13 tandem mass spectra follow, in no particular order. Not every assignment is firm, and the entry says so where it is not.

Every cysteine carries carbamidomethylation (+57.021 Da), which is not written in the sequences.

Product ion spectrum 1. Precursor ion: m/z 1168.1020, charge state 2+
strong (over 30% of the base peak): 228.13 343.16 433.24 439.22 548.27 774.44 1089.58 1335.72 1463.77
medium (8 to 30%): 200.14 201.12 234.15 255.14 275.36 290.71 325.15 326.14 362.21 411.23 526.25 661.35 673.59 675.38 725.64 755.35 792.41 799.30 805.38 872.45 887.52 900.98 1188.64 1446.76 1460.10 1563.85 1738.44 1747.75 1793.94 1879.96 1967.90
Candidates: {"QVDLSTEVQFVSDLLIDAGASK": "99%"}
Peak assignments:
a2	200.14
int(LS)	201.12
b2	228.13
y2	234.15
b3-H2O	325.15
b3-NH3	326.14
b3	343.16
y4	362.21
y5	433.24
b4-NH3	439.22
b5-NH3	526.25
y6	548.27
y7	661.35
b7-H2O	755.35
y8	774.44
y9	887.52
y11	1089.58
y12	1188.64
y13	1335.72
y14	1463.77
y18	1879.96

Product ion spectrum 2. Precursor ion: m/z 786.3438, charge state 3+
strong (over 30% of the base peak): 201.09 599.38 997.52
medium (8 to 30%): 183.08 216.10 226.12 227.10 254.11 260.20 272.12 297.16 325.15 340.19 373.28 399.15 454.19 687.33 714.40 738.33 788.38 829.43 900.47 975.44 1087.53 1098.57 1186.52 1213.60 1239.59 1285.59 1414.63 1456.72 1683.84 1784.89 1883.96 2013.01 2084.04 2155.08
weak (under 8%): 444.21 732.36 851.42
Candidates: {"DQQDAGHSDISDLDQYSSFTK": "60%"}
Peak assignments:
a2	216.10
y6	732.36
y8	975.44
y10-NH3	1186.52

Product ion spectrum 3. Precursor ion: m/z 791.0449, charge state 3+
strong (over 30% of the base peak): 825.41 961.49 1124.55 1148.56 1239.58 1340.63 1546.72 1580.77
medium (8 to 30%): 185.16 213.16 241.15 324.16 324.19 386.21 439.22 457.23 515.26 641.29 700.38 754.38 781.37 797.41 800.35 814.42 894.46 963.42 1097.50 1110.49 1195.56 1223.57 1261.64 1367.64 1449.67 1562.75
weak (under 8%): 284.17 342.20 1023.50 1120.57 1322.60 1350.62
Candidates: {"(+42.01)-SRPEELAPPEIFYNDSEAHK": "90%"}
Peak assignments:
y2	284.17
int(PPE)	324.16
b5	641.29
b6	754.38
a7	797.41
y7	800.35
b7	825.41
y8	963.42
y9	1110.49
a10	1120.57
b10	1148.56
y10	1223.57
b11	1261.64
y12	1449.67
y13	1546.72

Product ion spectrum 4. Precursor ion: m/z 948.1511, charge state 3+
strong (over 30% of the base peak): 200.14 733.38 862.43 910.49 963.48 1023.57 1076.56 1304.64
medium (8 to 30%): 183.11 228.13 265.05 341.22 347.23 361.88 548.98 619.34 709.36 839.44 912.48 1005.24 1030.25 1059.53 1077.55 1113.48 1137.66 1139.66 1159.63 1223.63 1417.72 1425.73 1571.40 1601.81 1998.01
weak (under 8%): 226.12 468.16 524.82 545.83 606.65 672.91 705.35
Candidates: {"NLLDDTLFKDEITTFLTENGSQSIK": "90%"}
Peak assignments:
a2	200.14
b2	228.13
b3	341.22
y3	347.23
y6	619.34
b12++	709.36
y7	733.38
y8	862.43
y9	963.48
y10-NH3	1059.53
y10	1076.56
y19-NH3++	1077.55
y11	1223.63
b11	1304.64
b12	1417.72
y13	1425.73
b14-H2O	1601.81

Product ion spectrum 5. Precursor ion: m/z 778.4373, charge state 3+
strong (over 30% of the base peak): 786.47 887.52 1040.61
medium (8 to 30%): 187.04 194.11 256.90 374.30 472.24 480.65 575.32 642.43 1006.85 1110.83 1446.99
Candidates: {"IKDAFITQLESSITDAGVLALK": "60%"}
Peak assignments:
int(TQLE)	472.24
b5	575.32
y8	786.47
y9	887.52

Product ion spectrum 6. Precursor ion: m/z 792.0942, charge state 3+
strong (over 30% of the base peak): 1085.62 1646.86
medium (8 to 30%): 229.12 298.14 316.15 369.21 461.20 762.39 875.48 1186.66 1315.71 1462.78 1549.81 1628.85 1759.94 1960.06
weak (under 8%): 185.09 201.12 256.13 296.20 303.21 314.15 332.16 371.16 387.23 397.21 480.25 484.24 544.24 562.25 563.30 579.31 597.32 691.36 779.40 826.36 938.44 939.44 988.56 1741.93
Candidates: {"SLSSASTKILPPAGSSTSISRGNR": "60%"}
Peak assignments:
b2	201.12
y9-H2O++	480.25
b8	762.39
b9	875.48
b10	988.56
b11	1085.62

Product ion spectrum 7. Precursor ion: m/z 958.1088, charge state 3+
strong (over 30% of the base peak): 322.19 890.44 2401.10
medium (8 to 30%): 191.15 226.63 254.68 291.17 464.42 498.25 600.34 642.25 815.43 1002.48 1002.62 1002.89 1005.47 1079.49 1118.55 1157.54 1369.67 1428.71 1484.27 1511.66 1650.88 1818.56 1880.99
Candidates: {"IKDAMICAGASGVSSCM(+15.99)GDSGGPLVCKK": "55%", "IKDAM(+15.99)ICAGASGVSSCMGDSGGPLVCKK": "5%"}
Positional isomers that this scan does not fully resolve.
Peak assignments (best match):
b11	1118.55
y23++	1157.54
y14	1511.66

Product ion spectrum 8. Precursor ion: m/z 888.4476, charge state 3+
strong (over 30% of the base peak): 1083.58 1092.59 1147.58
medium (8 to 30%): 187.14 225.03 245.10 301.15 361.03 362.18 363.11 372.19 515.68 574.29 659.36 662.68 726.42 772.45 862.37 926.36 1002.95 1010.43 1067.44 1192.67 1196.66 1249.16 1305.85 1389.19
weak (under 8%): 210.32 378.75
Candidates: {"TIM(+15.99)YNSSGSAPSLFVGTEAFEVLVK": "60%"}
Peak assignments:
a2	187.14
b3	362.18
y13++	726.42
b10-H2O	1010.43
y10	1092.59

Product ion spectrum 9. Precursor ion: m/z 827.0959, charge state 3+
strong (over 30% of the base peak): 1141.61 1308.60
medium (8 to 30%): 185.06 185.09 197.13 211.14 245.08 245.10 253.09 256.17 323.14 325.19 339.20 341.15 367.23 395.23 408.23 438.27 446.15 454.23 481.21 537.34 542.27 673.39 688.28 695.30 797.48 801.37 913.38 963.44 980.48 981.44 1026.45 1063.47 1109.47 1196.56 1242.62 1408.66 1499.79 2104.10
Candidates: {"(-17.03)-QQTILNNNAASSLPEELLNALDK": "60%"}
Peak assignments:
b3-H2O	323.14
b3	341.15
b4	454.23
y6	673.39
b9	980.48
y10	1141.61
y14	1499.79

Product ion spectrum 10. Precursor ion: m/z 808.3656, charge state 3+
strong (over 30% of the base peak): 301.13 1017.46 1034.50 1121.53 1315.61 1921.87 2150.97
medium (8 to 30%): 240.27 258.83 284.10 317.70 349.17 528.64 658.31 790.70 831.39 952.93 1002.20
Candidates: {"NGTTQSSSSVESHSPQVSHHSDK": "60%"}
Peak assignments:
y3	349.17
y9	1034.50
y10	1121.53
y18	1921.87
y20	2150.97

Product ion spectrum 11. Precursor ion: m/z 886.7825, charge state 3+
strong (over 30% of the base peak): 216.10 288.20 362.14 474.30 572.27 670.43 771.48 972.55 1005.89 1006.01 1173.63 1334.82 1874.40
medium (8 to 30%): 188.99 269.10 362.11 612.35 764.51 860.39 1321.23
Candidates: {"SQVGEAPSLLSSNNTSNSNTPVSVIR": "90%"}
Peak assignments:
b2	216.10
y2	288.20
y4	474.30
b6	572.27
y6	670.43
y7	771.48
y9	972.55
y11	1173.63

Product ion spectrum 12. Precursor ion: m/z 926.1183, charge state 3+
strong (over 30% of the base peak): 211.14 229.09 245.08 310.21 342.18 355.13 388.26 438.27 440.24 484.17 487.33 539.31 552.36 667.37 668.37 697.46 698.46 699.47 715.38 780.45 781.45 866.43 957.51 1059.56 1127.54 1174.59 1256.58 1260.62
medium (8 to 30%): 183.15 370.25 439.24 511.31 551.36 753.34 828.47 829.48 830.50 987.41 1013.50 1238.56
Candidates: {"NNIFNDLNLTDELSDTEINNALQR": "90%"}
Peak assignments:
b2	229.09
b3	342.18
y6	715.38
y7	828.47
y8	957.51
b11-H2O	1256.58
y11	1260.62

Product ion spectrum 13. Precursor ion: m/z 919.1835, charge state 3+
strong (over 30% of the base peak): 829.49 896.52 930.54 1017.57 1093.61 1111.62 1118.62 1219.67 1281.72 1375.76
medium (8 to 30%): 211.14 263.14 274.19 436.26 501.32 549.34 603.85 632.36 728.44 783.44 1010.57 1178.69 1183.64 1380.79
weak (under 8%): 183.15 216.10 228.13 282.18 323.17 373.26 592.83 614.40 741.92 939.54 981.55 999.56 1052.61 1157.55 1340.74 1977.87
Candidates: {"GVPPGAILSFINTLGVTTSTTNIQVVR": "99%"}
Peak assignments:
int(NT)	216.10
int(IN)	228.13
y2	274.19
int(PPGA)	323.17
y3	373.26
int(PPGAI)	436.26
y4	501.32
int(PPGAIL)	549.34
y5	614.40
y6	728.44
y7	829.49
y8	930.54
b10	939.54
y9-H2O	999.56
y9	1017.57
b11	1052.61
y10	1118.62
y11	1219.67
y13	1375.76
b14	1380.79

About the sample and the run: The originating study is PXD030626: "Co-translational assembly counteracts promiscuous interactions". The biological source of the sample is Saccharomyces cerevisiae. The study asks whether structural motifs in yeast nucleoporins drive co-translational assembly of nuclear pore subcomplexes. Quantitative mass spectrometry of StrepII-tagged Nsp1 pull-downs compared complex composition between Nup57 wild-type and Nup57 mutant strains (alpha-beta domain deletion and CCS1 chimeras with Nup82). Digestion enzyme: trypsin. Tandem mass spectra were obtained on Orbitrap Fusion Lumos. Fragments with a clear isotope pattern were recalculated as singly charged ions.